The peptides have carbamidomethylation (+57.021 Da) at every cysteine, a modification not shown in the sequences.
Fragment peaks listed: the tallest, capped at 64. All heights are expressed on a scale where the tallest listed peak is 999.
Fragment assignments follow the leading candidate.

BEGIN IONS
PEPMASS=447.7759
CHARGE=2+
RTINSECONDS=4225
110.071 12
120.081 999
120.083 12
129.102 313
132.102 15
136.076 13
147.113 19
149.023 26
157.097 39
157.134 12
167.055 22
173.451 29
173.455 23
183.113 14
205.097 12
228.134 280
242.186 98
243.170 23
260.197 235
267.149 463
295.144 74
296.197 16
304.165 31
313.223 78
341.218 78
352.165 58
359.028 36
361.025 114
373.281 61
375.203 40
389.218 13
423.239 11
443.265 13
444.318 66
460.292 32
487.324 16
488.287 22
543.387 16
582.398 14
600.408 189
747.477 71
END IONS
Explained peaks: y1 +L at 132.102, y2 +K at 260.197, y3 +L at 373.281, y4 +A at 444.318, y5 +V at 543.387, y6 +G at 600.408, y7 +F at 747.477, b2 +FF at 295.144, b3 +G at 352.165, y2-H2O at 242.186, y2-NH3 at 243.170, a2 at 267.149, int GV-CO at 129.102, int GV at 157.097, int FG at 205.097, int GVA at 228.134, int FGV at 304.165, int ALK at 313.223, int GVAL at 341.218, int FGVA at 375.203, imm. F at 120.081
Interpretation: FFGVALKL (confidence 99%)
PTMs: none; Elemental formula: C46H71N9O9; Calculated mass: 893.5375 Da; Precursor mass error: -0.3 ppm; Intensity explained: 87%; Source protein: Esterase (SMUL_0076, A0AA86DWY2); Protein positions: 181-188; Protein's organism: Sulfurospirillum multivorans

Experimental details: Species in the dataset: Sulfurospirillum multivorans and Sulfurospirillum cavolei NBRC 109482. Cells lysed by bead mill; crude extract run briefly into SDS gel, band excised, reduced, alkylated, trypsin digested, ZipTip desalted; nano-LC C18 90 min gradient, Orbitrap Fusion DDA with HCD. The sample: material: cells; extract: crude extract, short SDS gel cleanup. Protein digestion was performed with trypsin. Precursors were fragmented using HCD; instrument: Orbitrap Fusion.